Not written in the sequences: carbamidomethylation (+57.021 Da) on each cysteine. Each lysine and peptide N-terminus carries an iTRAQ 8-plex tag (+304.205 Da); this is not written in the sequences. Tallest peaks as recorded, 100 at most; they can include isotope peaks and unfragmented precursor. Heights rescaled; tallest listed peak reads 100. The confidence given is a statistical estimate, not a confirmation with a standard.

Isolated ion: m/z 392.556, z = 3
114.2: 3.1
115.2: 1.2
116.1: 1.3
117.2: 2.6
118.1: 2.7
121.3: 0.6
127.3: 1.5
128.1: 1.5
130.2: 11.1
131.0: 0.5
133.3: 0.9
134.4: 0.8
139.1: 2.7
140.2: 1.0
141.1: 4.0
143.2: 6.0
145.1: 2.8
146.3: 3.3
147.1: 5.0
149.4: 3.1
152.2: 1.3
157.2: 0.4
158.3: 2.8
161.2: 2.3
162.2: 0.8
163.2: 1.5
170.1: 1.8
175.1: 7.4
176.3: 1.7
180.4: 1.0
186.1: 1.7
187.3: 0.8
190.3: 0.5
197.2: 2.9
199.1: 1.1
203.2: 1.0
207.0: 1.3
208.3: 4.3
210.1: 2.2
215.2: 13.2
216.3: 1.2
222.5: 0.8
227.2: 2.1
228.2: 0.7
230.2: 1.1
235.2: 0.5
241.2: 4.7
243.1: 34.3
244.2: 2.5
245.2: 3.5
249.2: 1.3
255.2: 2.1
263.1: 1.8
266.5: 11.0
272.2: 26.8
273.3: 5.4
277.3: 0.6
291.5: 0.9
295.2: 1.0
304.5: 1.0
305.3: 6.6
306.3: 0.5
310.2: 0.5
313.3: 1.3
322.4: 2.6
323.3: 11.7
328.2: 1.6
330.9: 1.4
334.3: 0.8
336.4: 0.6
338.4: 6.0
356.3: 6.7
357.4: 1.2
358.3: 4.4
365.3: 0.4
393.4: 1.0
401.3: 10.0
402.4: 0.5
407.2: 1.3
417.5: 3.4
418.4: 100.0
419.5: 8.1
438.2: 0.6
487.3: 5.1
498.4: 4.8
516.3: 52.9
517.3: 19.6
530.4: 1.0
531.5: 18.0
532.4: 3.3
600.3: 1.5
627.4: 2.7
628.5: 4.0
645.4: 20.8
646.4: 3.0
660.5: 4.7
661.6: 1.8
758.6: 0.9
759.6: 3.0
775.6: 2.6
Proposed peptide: LLEDEPR (secure, 99%)
Modifications: only the fixed ones | Formula: C44[13C]7H86N13[15N]O17 | Explained intensity: 58% | Bonds covered: 6 of 6 | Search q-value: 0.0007 | Residues whose order the peaks leave open: none
Peak annotations: b1 at 418.4, y4 at 516.3, y2 at 272.2, y5 at 645.4, y4 13C at 517.3, b2 at 531.5, y5++ at 323.3, b2++ at 266.5, y3 at 401.3, b1 13C at 419.5, y1 at 175.1, b3 at 660.5, b2 13C at 532.4, y5 13C at 646.4, y5-H2O at 627.4, b4 at 775.6, y2-NH3 at 255.2, b3 13C at 661.6, y3 13C at 402.4

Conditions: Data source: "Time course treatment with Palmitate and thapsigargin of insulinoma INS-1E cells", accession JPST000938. Origin (species): Rattus rattus. The sample: material: INS-1E insulinoma cells; strain: INS-1E. Proteolysis was carried out with trypsin. How were the spectra acquired? On LTQ Orbitrap Velos, using CID. Fragments were measured at unit resolution, so match them within 0.5 m/z.